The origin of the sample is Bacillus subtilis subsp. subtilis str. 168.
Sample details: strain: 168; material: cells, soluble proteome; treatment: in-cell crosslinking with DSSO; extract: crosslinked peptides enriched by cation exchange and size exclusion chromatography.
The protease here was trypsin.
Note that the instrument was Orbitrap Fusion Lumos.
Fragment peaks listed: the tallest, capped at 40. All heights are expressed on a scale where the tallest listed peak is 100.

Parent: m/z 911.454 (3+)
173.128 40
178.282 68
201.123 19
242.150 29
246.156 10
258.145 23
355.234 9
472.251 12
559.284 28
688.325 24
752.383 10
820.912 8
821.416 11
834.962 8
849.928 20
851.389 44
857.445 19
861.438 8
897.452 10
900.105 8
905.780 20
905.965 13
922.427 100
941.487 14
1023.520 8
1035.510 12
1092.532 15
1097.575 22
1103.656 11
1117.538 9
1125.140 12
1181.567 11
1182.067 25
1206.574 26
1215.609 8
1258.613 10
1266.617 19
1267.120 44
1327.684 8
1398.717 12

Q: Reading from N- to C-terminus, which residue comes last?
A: R = arginine.

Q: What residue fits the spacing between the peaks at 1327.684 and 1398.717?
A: A difference of 71.033 is observed; it matches alanine (A), residue mass 71.037.

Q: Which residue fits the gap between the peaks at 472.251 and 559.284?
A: Difference 87.033, in line with serine (S) (residue mass 87.032).

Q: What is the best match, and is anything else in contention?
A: SIGLGAMNLHGYLAQNGIAYESPEAR (confidence 0.99)

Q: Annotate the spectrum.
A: a2+ = 173.13, b2+ = 201.12, LGA internal = 242.15, y2+ = 246.16, b3+ = 258.15, y4+ = 472.25, y5+ = 559.28, y6+ = 688.33, b16++ = 820.91, b16++ isotope = 821.42, y7+ = 851.39, b18-NH3++ = 897.45, parent-NH3+++ = 905.78, b18++ = 905.97, y8+ = 922.43, b19++ = 941.49, y9+ = 1035.51, y10+ = 1092.53, y20++ = 1117.54, y22++ = 1181.57, y22++ isotope = 1182.07, y11+ = 1206.57, y24++ = 1266.62, y24++ isotope = 1267.12, b13+ = 1327.68, b14+ = 1398.72

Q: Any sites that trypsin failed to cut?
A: None.

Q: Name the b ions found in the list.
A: b2, b3, b13, b14, b16, b18 and b19.

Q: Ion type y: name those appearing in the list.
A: y2, y4, y5, y6, y7, y8, y9, y10, y11, y20, y22 and y24.

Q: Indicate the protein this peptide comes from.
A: Ribonucleoside-diphosphate reductase subunit alpha (nrdE, P50620), residues 460 to 485.